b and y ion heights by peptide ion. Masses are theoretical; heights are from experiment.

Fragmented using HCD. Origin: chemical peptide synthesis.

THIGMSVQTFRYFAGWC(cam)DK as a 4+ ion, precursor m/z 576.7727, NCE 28
147.113 13 y1
239.114 16 b2
262.140 6 y2
314.150 2 b6²⁺
352.198 10 b3
363.684 2 b7²⁺
368.658 2 y6²⁺
409.219 10 b4
422.170 13 y3
540.260 13 b5
608.250 3 y4
627.292 58 b6
629.822 6 b11²⁺
665.271 27 y5
675.308 24 y10²⁺
711.353 15 b12²⁺
725.832 97 y11²⁺
736.308 15 y6
784.888 3 b13²⁺
789.862 100 y12²⁺
883.377 3 y7

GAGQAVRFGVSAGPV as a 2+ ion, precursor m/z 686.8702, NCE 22
129.066 1 b2
186.087 4 b3
215.139 100 y2
272.160 69 y3
314.146 7 b4
343.198 16 y4
385.183 8 b5
430.230 36 y5
484.251 10 b6
515.775 3 b11²⁺
529.298 5 y6
551.294 3 b12²⁺
579.804 16 b13²⁺
586.320 7 y7
594.330 2 y12²⁺
622.841 8 y13²⁺
628.331 11 b14²⁺
640.353 16 b7
733.388 11 y8
787.421 9 b8
844.442 5 b9
889.489 17 y9
943.511 34 b10
988.557 10 y10
1030.543 16 b11
1059.595 10 y11
1101.580 43 b12
1158.601 52 b13

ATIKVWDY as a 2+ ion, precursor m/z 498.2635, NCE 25
173.092 42 b2
182.081 96 y1
297.108 39 y2
350.213 1 b6²⁺
407.727 9 b7²⁺
412.221 10 y6²⁺
414.271 7 b4
462.745 8 y7²⁺
483.187 8 y3
513.340 30 b5
582.256 4 y4
699.419 29 b6
710.351 44 y5
814.446 100 b7
823.435 90 y6
924.483 10 y7

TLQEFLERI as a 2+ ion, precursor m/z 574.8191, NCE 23
132.102 2 y1
215.139 45 b2
288.203 12 y2
339.203 4 y5²⁺
343.198 18 b3
417.246 22 y3
467.753 72 y7²⁺
472.240 13 b4
509.272 25 b8²⁺
524.295 9 y8²⁺
530.330 23 y4
619.309 7 b5
677.398 38 y5
732.393 4 b6
806.441 64 y6
861.435 2 b7
934.499 100 y7
1017.536 2 b8

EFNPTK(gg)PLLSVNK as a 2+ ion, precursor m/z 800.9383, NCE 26
147.113 4 y1
261.156 11 y2
277.118 11 b2
360.224 5 y3
391.161 13 b3
447.256 17 y4
506.811 1 y8²⁺
557.335 4 y9²⁺
560.340 6 y5
589.262 2 b5
605.861 100 y10²⁺
662.883 46 y11²⁺
673.424 2 y6
736.417 3 y12²⁺
770.477 77 y7
831.400 10 b6
1012.615 13 y8
1113.663 5 y9
1154.620 4 b9
1210.715 53 y10
1324.758 5 y11